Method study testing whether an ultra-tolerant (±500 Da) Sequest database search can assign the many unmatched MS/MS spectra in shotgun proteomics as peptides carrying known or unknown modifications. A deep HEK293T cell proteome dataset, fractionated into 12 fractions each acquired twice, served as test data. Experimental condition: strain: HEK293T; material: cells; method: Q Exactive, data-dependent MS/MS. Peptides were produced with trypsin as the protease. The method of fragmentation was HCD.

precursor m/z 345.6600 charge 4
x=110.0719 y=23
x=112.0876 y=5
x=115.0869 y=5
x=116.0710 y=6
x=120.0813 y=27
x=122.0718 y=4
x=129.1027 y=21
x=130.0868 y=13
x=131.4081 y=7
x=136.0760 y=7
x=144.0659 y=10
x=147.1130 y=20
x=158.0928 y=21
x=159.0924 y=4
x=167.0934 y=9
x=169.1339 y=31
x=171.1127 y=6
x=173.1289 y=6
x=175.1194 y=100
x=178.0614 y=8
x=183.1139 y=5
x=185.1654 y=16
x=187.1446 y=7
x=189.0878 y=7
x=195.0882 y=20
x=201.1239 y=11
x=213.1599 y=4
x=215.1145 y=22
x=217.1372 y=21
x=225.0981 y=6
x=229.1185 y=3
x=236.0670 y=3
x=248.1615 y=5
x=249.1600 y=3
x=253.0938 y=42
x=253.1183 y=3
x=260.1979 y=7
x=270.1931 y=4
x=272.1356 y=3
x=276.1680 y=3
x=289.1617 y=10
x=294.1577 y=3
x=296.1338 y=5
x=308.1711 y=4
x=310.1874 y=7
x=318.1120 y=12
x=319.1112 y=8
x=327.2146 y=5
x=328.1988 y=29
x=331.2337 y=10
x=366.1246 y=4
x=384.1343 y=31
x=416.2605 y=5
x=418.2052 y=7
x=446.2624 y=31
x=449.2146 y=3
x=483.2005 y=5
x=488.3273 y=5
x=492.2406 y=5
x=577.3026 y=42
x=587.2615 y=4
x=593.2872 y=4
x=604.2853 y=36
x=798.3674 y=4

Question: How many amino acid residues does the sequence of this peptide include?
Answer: A total of 11 residues.

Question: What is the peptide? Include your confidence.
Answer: DHMVVGHWENR, 90%

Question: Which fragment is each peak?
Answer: [(175.12, "y1"), (253.09, "b2"), (604.29, "y4"), (384.13, "b3"), (110.07, "imm. H"), (158.09, "y1-NH3"), (289.16, "y2"), (418.21, "y3"), (225.10, "a2"), (112.09, "imm. R-NH3"), (483.20, "b4"), (366.12, "b3-H2O"), (159.09, "imm. W"), (587.26, "y4-NH3"), (798.37, "y6"), (272.14, "y2-NH3"), (294.16, "int(VGH)")]

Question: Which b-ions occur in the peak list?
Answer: b2, b3 and b4.

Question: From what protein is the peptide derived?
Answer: Unhealthy ribosome biogenesis protein 2 homolog (URB2, Q14146), residues 845 to 855.

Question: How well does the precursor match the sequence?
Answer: Theory gives m/z 345.6623; the error is then -6.6 ppm.